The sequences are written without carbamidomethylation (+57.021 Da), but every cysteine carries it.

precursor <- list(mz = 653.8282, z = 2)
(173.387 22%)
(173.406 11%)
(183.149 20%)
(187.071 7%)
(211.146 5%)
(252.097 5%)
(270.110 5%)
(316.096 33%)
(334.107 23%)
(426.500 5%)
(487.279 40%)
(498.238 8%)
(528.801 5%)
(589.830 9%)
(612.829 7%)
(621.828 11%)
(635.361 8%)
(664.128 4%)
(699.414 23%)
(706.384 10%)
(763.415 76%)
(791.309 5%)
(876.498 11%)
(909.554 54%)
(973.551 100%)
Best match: EGM[Oxidation]PIGAM[Oxidation]VTLR
Conf.: 0.99
Chemical formula: C54H95N15O18S2
Monoisotopic mass: 1305.6421 Da
Mass error: -0.2 ppm
Bond coverage: 5 of 11
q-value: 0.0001
From protein: Large ribosomal subunit protein uL5 (rplE, A0A0D8FXN9)
Peak annotations: 183.149 int. PI-CO, 187.071 b2, 211.146 int. PI, 270.110 b3-CH4SO, 316.096 b3-H2O, 334.107 b3, 487.279 y9²⁺, 621.828 p-CH4SO²⁺, 635.361 y5, 699.414 y7-CH4SO, 763.415 y7, 876.498 y8, 909.554 y9-CH4SO, 973.551 y9

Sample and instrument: Sample source (organism): Ferrimicrobium acidiphilum DSM 19497. Experimental condition: run type: fraction series; strain: DSM 19497; material: cells; fraction: basic reverse phase fraction 11. Proteins were proteolysed with trypsin. The instrument was Orbitrap Fusion, and the fragmentation method was HCD.